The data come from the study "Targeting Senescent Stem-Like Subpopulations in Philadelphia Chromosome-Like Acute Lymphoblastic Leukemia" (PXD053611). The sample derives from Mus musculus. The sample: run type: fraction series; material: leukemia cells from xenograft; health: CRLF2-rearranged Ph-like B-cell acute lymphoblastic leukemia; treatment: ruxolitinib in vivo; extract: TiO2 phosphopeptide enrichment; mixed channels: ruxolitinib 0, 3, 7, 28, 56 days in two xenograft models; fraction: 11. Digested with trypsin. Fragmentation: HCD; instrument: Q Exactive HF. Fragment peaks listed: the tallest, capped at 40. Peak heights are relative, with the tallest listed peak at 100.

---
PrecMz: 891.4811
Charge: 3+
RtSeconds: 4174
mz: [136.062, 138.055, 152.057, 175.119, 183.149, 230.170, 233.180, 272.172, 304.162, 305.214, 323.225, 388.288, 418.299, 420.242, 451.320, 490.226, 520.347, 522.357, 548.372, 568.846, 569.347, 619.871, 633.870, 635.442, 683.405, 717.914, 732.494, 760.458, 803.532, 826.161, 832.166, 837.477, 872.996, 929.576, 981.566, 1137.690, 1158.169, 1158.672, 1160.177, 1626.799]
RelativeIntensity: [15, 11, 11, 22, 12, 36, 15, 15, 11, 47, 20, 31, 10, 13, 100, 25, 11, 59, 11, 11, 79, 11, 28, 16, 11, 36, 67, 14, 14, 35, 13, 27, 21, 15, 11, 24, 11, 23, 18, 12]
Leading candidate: (+304.21)-RK(+304.21)EDELS(+79.97)IGS(+79.97)APLGK(+304.21) (low)
Peak assignments: {"451.320": "y1", "569.347": "b4²⁺", "305.214": "cleaved tag", "633.870": "b5²⁺", "1137.690": "b4"}